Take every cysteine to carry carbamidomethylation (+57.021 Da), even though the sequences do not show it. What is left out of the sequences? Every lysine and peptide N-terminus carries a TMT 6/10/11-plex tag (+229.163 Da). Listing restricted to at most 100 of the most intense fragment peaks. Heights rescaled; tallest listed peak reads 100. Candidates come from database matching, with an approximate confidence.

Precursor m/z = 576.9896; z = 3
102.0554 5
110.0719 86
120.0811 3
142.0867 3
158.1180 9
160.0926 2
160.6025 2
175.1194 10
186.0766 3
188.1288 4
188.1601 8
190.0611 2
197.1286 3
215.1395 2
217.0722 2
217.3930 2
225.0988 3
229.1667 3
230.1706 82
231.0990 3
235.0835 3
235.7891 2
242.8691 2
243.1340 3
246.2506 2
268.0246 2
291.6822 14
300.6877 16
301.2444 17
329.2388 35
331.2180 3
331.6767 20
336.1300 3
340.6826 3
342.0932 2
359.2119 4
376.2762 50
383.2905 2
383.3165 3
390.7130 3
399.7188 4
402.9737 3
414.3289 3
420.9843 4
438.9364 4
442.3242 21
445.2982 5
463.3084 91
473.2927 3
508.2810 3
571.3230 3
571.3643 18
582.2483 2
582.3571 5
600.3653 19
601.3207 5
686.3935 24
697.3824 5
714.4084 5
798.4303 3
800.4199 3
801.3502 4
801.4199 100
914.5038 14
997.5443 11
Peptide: VLEDDITNHSK
Probability: 99%
Modified residues: only the fixed ones | Formula: C69[13C]8H127N17[15N]2O25 | Monoisotopic mass: 1727.9460 Da | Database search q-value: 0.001 | Organism: Mus musculus | Neutral mass: 1727.947 Da | Order not shown by the fragments: none
Explained peaks:
  376.2762 y1
  463.3084 y2
  600.3653 y3
  300.6877 y3++
  714.4084 y4
  329.2388 b1
  442.3242 b2
  571.3643 b3
  686.3935 b4
  801.4199 b5
  914.5038 b6
  445.2982 y2-H2O
  582.3571 y3-H2O
  291.6822 y3-H2O++
  697.3824 y4-NH3
  798.4303 y5-NH3
  399.7188 y5-NH3++
  997.5443 b7-H2O
  301.2444 a1
  414.3289 a2
  197.1286 int IT-H2O
  215.1395 int IT
  225.0988 int HS
  243.1340 int LE
  102.0554 immonium E
  110.0719 immonium H
  230.1706 intact tag

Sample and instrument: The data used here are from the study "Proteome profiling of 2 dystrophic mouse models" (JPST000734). Species sampled: Mus musculus. Proteolytic enzyme: trypsin. Data were collected with HCD fragmentation on Q Exactive.